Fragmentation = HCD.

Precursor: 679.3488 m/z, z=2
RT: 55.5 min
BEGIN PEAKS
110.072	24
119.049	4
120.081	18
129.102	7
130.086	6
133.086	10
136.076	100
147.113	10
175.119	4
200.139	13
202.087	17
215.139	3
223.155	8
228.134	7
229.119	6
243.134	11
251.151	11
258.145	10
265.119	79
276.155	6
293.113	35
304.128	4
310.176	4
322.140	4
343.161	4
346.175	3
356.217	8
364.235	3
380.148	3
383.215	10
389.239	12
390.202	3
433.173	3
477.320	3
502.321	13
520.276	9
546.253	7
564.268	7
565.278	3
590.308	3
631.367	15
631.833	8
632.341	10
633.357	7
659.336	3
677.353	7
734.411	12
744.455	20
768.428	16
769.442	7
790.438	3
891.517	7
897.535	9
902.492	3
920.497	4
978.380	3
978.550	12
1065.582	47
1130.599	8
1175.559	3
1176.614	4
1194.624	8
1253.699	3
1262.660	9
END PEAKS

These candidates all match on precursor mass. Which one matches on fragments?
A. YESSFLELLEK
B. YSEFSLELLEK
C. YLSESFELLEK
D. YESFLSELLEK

Select A (YESSFLELLEK). Matching the b and y ions to the spectrum gives 12 for A, 9 for B, 6 for C and 10 for D.

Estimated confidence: very strong, 99%
Fragment ions:
120.081 → imm. F
129.102 → y1-H2O
130.086 → y1-NH3
136.076 → imm. Y
147.113 → y1
215.139 → internal-LE-CO
243.134 → internal-LE
258.145 → y2-H2O
265.119 → a2
276.155 → y2
293.113 → b2
304.128 → internal-SSF-H2O
322.140 → internal-SSF
356.217 → internal-LEL
380.148 → b3
389.239 → y3
390.202 → internal-FLE
502.321 → y4
631.367 → y5
744.455 → y6
891.517 → y7
978.550 → y8
1065.582 → y9
1176.614 → y10-H2O
1194.624 → y10